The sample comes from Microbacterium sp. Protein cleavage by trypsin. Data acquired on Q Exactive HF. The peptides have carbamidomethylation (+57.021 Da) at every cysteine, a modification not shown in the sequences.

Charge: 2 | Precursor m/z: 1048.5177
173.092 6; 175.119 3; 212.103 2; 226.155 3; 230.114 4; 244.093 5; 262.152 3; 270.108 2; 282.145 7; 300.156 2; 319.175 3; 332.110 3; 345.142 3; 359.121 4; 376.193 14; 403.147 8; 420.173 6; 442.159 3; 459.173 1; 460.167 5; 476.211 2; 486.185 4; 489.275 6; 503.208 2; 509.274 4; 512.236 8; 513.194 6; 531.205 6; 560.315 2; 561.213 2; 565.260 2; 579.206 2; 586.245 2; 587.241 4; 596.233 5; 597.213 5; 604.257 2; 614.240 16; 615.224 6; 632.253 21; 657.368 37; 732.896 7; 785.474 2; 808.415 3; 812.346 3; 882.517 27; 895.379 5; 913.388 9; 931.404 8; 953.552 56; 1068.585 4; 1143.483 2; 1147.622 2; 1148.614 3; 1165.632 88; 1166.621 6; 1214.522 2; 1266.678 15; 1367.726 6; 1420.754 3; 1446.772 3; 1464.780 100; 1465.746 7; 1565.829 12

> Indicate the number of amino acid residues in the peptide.
Number of residues: 21.

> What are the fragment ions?
y1 +R = 175.119, y2 +S = 262.152, y3 +G = 319.175, y4 +G = 376.193, y5 +L = 489.275, y6 +A = 560.315, y7 +P = 657.368, y8 +K = 785.474, y9 +P = 882.517, y10 +A = 953.552, y11 +D = 1068.585, y12 +P = 1165.632, y13 +T = 1266.678, y14 +T = 1367.726, y15 +P = 1464.780, y15²⁺ = 732.896, y16 +T = 1565.829, b2 +AT = 173.092, b4 +DD = 403.147, b5 +Q = 531.205, b6 +T = 632.253, b9 +PTT = 931.404, b11 +PD = 1143.483, b12 +A = 1214.522, y12-H2O = 1147.622, y12-NH3 = 1148.614, y15-H2O = 1446.772, b3-H2O = 270.108, b5-H2O = 513.194, b6-H2O = 614.240, b6-NH3 = 615.224, b8-H2O = 812.346, b9-H2O = 913.388, a5 = 503.208, a6 = 604.257, int QT-H2O = 212.103, int PK = 226.155, int QT = 230.114, int DQ = 244.093, int TPT-H2O = 282.145, int TPT = 300.156, int TDD = 332.110, int DQT = 345.142, int DDQ = 359.121, int TDDQ = 460.167, int PDAPK = 509.274, int PTTPD = 512.236

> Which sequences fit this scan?
ATDDQTPTTPDAPKPALGGSR - 99%

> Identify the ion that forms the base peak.
Assignment for m/z 1464.780: y15, i.e. the last 15 residues (PTTPDAPKPALGGSR), charge 1+.

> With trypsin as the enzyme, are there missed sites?
No missed sites.

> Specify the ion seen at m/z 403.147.
m/z 403.147 is due to b4, that is, the first 4 residues (ATDD), charge 1+.

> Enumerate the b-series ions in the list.
b2, b4, b5, b6, b9, b11 and b12.